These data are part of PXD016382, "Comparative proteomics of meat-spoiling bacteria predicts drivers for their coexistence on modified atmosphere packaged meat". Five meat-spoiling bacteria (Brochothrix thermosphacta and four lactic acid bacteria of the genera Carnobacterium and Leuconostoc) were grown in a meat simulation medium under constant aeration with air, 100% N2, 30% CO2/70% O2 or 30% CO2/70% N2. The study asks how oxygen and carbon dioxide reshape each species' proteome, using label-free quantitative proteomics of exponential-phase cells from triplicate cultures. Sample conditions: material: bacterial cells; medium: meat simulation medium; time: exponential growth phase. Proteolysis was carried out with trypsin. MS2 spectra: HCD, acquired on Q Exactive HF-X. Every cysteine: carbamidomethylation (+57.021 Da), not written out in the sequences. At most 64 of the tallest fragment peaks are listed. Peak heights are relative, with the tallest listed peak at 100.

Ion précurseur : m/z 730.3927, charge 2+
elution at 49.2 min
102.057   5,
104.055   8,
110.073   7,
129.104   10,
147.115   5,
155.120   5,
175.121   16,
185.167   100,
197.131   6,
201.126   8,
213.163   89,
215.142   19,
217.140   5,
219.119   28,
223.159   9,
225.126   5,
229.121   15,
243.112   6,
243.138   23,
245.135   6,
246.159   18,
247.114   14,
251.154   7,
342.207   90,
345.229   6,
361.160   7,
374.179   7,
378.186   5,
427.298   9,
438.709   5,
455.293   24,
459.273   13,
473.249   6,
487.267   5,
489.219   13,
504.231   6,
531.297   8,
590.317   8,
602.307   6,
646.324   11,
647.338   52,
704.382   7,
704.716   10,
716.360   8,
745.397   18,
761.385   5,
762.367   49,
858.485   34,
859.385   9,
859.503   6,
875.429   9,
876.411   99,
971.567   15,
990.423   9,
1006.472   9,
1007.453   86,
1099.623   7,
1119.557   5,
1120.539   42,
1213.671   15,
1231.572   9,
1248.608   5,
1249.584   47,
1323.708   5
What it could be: {"M(ox)VNQIIVDELNR": 0.99}
Modifications: oxidation on M1
Molecular formula: C61H106N18O21S
Theoretical neutral mass: 1458.7501 Da
Precursor error: +14.2 ppm
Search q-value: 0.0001
Source protein: Aspartyl/glutamyl-tRNA(Asn/Gln) amidotransferase subunit B (gatB, A0A1D2LXJ6)
Residues: 464-475
Protein's organism: Brochothrix thermosphacta
Interpreted peaks: y7 = 858.49 | a2 = 219.12 | y6 = 745.40 | y1 = 175.12 | y8 = 971.57 | y10 = 1213.67 | b2 = 247.11 | b4 = 489.22 | y5 = 646.32 | immonium M = 104.06 | y4 = 531.30 | y9 = 1099.62 | b3 = 361.16 | b5 = 602.31 | immonium E = 102.06
Probable second peptide in the scan: LVELMNNGMNVAR/2 at m/z 730.88, with b2 = 213.16 | y2 = 246.16 | b3 = 342.21 | y3 = 345.23 | b4 = 455.29 | y4 = 459.27 | y5 = 590.32 | y6 = 647.34 | y7 = 761.39 | y8 = 875.43 | y9 = 1006.47 | y10 = 1119.56 | y11 = 1248.61